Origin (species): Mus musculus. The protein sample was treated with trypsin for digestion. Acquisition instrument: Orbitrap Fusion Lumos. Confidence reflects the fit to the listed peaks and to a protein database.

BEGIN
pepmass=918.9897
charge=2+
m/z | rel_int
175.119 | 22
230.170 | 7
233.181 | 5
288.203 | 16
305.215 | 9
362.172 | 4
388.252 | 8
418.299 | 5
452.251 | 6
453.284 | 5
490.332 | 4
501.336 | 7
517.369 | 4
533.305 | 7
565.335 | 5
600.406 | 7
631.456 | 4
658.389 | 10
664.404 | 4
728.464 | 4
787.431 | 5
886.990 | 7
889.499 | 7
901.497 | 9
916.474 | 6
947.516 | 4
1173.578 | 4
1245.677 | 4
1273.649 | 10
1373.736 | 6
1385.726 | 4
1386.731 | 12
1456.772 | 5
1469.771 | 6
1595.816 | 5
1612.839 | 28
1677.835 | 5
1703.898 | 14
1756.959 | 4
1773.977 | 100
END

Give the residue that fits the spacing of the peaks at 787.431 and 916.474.
The two peaks differ by 129.043; this matches glutamate (E), residue mass 129.043.

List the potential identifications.
1. (tmtpro)-M(ox)LVQEEELQEIR - very high, 99%

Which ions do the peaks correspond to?
y1 175.119
y2 288.203
intact tag 305.215
b1 452.251
b2-CH4SO 501.336
b2 565.335
b3-CH4SO 600.406
y5 658.389
b3 664.404
b4-CH4SO 728.464
y6 787.431
precursor-CH4SO 2+ 886.990
y7 916.474
y9 1173.578
y11 1385.726